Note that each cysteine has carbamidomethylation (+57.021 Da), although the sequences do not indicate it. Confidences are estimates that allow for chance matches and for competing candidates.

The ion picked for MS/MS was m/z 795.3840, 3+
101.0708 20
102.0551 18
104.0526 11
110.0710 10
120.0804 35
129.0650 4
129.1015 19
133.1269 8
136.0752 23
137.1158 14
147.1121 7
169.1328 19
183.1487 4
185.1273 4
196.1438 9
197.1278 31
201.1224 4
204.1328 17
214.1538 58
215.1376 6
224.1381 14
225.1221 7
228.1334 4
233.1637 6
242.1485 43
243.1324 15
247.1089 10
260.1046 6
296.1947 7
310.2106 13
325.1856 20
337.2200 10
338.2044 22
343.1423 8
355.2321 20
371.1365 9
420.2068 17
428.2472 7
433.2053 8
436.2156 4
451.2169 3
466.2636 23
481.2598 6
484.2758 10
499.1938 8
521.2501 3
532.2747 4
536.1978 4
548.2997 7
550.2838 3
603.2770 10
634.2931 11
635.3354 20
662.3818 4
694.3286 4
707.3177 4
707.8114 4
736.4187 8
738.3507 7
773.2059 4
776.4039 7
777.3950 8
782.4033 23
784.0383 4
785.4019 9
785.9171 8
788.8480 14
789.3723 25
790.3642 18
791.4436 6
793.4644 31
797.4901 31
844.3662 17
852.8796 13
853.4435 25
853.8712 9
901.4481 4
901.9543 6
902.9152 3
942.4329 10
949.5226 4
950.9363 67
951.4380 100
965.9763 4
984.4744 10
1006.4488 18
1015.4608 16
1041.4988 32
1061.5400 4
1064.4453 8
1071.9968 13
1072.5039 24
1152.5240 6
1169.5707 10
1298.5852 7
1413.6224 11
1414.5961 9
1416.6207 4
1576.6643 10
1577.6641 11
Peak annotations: 147.1121 y1, 204.1328 y2, 420.2068 y4, 548.2997 y5, 635.3354 y6, 782.4033 y7, 853.4435 y8, 984.4744 y9, 1041.4988 y10, 521.2501 y10(2+), 1169.5707 y11, 1298.5852 y12, 1413.6224 y13, 707.3177 y13(2+), 1576.6643 y14, 788.8480 y14(2+), 852.8796 y15(2+), 950.9363 y17(2+), 1015.4608 y18(2+), 1071.9968 y19(2+), 242.1485 b2, 355.2321 b3, 484.2758 b4, 129.1015 y1-H2O, 1152.5240 y11-NH3, 844.3662 y15-NH3(2+), 942.4329 y17-NH3(2+), 1006.4488 y18-H2O(2+), 224.1381 b2-H2O, 225.1221 b2-NH3, 337.2200 b3-H2O, 338.2044 b3-NH3, 466.2636 b4-H2O, 662.3818 b6-H2O, 101.0708 a1, 214.1538 a2, 789.3723 parent-H2O(3+), 169.1328 internal PV-CO, 197.1278 internal PV, 215.1376 internal IE-CO, 228.1334 internal VQ, 243.1324 internal IE, 260.1046 internal GMA, 325.1856 internal PVQ, 536.1978 internal QYDE, 603.2770 internal PVQYD, 102.0551 imm(E), 104.0526 imm(M), 120.0804 imm(F), 136.0752 imm(Y), 951.4380 y17(2+) iso1, 1072.5039 y19(2+) iso1, 1577.6641 y14 iso1
Interpretation: QLIEPVQYDEQGMAFSKSEGK
Confidence: 0.99
Precursor error: -2.7 ppm; Protein's organism: Homo sapiens; Observed mass: 2383.130 Da; Residues whose order the peaks leave open: Q1-L2, P5-V6, S18-E19

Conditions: The sample was taken from Homo sapiens. Conditions of this sample: extract: whole proteome; method: triplex SILAC (light/medium/heavy), basic reversed-phase fractionation, Q Exactive; silac mix: light lenalidomide 1 uM, medium lenalidomide 10 uM, heavy DMSO; fraction: 23. Digestion enzyme: trypsin. Precursor fragmentation: HCD.